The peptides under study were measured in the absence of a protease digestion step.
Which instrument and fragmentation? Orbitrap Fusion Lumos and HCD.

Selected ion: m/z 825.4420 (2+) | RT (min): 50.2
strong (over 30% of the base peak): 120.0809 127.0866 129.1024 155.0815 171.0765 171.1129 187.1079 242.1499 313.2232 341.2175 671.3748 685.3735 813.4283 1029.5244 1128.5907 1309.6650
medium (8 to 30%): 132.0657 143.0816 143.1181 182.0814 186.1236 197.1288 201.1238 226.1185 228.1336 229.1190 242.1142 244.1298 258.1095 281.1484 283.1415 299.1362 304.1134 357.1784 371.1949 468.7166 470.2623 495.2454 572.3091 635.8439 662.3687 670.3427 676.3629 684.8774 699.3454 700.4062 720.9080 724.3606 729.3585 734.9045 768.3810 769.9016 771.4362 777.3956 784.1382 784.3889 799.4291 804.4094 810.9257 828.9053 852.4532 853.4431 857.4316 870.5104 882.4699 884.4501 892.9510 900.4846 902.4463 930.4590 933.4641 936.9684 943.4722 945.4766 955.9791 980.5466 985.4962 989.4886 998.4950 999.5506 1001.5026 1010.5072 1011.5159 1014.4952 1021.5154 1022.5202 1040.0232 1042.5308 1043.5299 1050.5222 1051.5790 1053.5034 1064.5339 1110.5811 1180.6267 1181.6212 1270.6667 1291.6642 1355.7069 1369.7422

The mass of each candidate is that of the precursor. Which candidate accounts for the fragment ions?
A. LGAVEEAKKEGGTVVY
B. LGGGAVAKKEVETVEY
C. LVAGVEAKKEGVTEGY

A, peptide LGAVEEAKKEGGTVVY.

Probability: 0.99
Peak annotations:
a2: 143.1181
b2: 171.1129
y1: 182.0814
GAV internal: 228.1336
b3: 242.1499
y2: 281.1484
a4: 313.2232
b4: 341.2175
GAVE internal: 357.1784
b5: 470.2623
b13++: 635.8439
b7: 670.3427
b14-H2O++: 676.3629
b14++: 685.3735
y7: 724.3606
b15++: 734.9045
y8: 852.4532
y9: 980.5466
y10: 1051.5790
y11: 1180.6267
y11 M+1: 1181.6212
b13: 1270.6667
y12-H2O: 1291.6642
y12: 1309.6650
b14: 1369.7422